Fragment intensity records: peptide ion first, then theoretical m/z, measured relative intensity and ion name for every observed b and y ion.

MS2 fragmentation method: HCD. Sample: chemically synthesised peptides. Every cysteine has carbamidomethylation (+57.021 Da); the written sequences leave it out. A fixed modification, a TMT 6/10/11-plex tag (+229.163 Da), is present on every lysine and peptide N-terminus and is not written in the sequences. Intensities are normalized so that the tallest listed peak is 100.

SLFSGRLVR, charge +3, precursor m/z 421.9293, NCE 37
175.119	73	y1
274.187	17	y2
300.701	2	y5++
317.202	56	b1
344.217	3	y6++
387.271	30	y3
417.751	13	y7++
430.286	100	b2
439.258	29	b6++
474.293	15	y8++
495.800	4	b7++
545.335	13	b8++
577.355	31	b3
600.394	2	y5
664.387	8	b4
687.426	6	y6
721.408	7	b5
834.494	6	y7

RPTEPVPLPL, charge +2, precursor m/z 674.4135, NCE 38
229.155	100	y2
342.239	2	y3
386.271	5	b1
405.737	8	b5++
439.292	2	y4
455.271	24	b6++
503.798	35	b7++
560.340	22	b8++
608.866	1	b9++
713.414	8	b4
810.467	1	b5
909.536	18	b6
1006.588	1	b7
1119.672	13	b8

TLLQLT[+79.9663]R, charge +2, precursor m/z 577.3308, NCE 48
175.119	35	y1
331.218	54	b1
444.302	100	b2
557.386	56	b3
685.445	21	b4

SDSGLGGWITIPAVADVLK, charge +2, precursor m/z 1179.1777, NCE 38
317.202	11	b1
376.276	76	y1
432.229	53	b2
489.360	46	y2
519.261	18	b3
576.283	37	b4
588.428	56	y3
689.367	36	b5
703.455	21	y4
746.388	31	b6
774.492	24	y5
803.410	70	b7
873.561	13	y6
891.540	8	y15++
944.598	5	y7
989.489	76	b8
1041.651	100	y8
1102.573	45	b9
1154.735	10	y9
1203.621	49	b10
1255.782	15	y10
1316.705	21	b11
1368.866	6	y11
1484.795	2	b13
1554.946	1	y12
1583.863	1	b14
1611.967	2	y13
1668.989	3	y14
1769.927	2	b16

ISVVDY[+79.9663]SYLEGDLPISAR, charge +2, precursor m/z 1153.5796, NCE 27
175.119	15	y1
246.156	6	y2
333.188	13	y3
343.254	38	b1
430.286	14	b2
529.355	24	b3
543.325	37	y5
628.423	29	b4
656.409	100	y6
743.450	41	b5
828.457	23	y8
957.500	11	y9
1070.584	6	y10
1233.647	6	y11
1236.575	7	b8
1349.659	12	b9
1478.702	14	b10
1563.709	22	y13
1650.750	38	b12
1678.736	8	y14
1763.834	13	b13
1777.804	6	y15
1963.905	13	y17

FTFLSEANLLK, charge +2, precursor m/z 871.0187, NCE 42
376.276	100	y1
377.239	52	b1
478.286	60	b2
489.360	33	y2
602.444	17	y3
625.355	47	b3
716.487	11	y4
738.439	29	b4
787.524	11	y5
825.471	13	b5
954.513	11	b6
1003.599	10	y7
1139.593	10	b8

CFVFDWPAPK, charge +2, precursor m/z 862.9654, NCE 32
376.276	8	y1
390.201	18	b1
473.328	86	y2
537.269	19	b2
544.366	8	y3
636.338	27	b3
641.418	58	y4
783.406	12	b4
827.498	49	y5
898.433	100	b5
942.525	9	y6
1084.512	24	b6
1089.593	14	y7
1181.565	4	b7
1188.661	6	y8
1252.602	16	b8
1335.730	4	y9